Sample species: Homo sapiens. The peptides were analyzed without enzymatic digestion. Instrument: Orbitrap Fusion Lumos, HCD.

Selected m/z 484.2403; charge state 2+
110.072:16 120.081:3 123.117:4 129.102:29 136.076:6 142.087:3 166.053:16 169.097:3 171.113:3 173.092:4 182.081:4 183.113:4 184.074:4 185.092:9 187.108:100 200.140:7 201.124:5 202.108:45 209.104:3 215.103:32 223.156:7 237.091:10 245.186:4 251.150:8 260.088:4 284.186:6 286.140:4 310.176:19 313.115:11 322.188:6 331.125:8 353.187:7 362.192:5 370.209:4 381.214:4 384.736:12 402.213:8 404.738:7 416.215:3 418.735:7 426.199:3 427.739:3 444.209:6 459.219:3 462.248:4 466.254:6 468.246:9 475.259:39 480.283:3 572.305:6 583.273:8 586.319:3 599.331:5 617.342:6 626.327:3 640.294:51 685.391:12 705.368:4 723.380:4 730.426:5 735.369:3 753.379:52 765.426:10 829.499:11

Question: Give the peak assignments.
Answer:
y1+ +Y 182.081
y2+ +K 310.176
y3+ +A 381.214
y4+ +S 468.246
y5+ +D 583.273
y6+ +G 640.294
y7+ +I 753.379
b2+ +DV 215.103
y7-H2O+ 735.369
a2+ 187.108
internal-IG 171.113
internal-AK 200.140
internal-GDS 260.088
internal-IGD 286.140
internal-GDSA 331.125
imm. Y 136.076

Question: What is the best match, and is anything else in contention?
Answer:
1. DVIGDSAKY (firm, 99%)

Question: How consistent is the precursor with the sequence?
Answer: Against the calculated m/z of 484.2402, the error is +0.2 ppm.